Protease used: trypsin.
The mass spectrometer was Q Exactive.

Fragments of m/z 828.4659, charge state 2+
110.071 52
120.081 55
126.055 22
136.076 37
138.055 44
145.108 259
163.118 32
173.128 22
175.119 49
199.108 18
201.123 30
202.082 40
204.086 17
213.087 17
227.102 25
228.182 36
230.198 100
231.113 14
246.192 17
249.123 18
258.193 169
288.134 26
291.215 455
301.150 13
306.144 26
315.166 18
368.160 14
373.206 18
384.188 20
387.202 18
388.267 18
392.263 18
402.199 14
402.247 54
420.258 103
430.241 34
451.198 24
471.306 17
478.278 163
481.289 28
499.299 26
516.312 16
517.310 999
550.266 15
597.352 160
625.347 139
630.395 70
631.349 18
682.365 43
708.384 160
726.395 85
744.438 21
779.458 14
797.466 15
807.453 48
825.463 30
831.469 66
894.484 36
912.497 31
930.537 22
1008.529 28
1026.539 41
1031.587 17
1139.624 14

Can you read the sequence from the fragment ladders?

The precursor m/z of 828.4659 at charge 2+ translates to a neutral mass of 1654.917 Da.

Reading the y ions from the C-terminus, with water plus a proton (19.018) as the start:
y1 291.215: +272.197 = K(+144.10)
y2 420.258: +129.043 = E
y3 517.310: +97.052 = P
y4 630.395: +113.085 = L/I
y5 744.438: +114.043 = N
y6 831.469: +87.031 = S
y7 930.537: +99.068 = V
y8 1031.587: +101.050 = T
From the last y ion to the intact peptide (MH+): 624.34 = a gap, left open

b ladder (N-terminus first), start = proton (1.007):
b1 258.193: +257.186 = L/I with the terminal +144.10
b3 478.278: +220.085 = a mass that would fit G + Y
b4 625.347: +147.069 = F
b5 726.395: +101.048 = T
b6 825.463: +99.068 = V
b7 912.497: +87.034 = S
b8 1026.539: +114.042 = N
b9 1139.624: +113.085 = L/I
From the last b ion to the whole peptide (MH+ - H2O): 498.29 = a gap, left open

From these steps alone: [+144.1021]-L<gap 220.085>FTVSNLPEK[+144.1021]. L is written for L/I.

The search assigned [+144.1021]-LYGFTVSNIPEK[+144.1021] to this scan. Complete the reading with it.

220.085 = YG (calculated 220.085)
The whole peptide comes to 1654.917 Da, against 1654.917 measured.

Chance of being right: 99%
Peak labels: y1 +K[+144.1021] (291.215) | y2 +E (420.258) | y3 +P (517.310) | y4 +I (630.395) | y5 +N (744.438) | y6 +S (831.469) | y7 +V (930.537) | y8 +T (1031.587) | b1 +[+144.1021]-L (258.193) | b3 +YG (478.278) | b4 +F (625.347) | b5 +T (726.395) | b6 +V (825.463) | b7 +S (912.497) | b8 +N (1026.539) | b9 +I (1139.624) | y2-H2O (402.247) | y3-H2O (499.299) | b5-H2O (708.384) | b6-H2O (807.453) | b7-H2O (894.484) | b8-H2O (1008.529) | a1 (230.198) | a4 (597.352) | a6 (797.466) | int(TV-CO) (173.128) | int(PE-CO) (199.108) | int(TV) (201.123) | int(SN) (202.082) | int(PE) (227.102) | int(FT-H2O) (231.113) | int(FT) (249.123) | int(GFT-H2O) (288.134) | int(VSN) (301.150) | int(GFT) (306.144) | int(SNI) (315.166) | int(YGF) (368.160) | int(TVSN) (402.199) | F immonium (120.081) | Y immonium (136.076) | intact tag (145.108)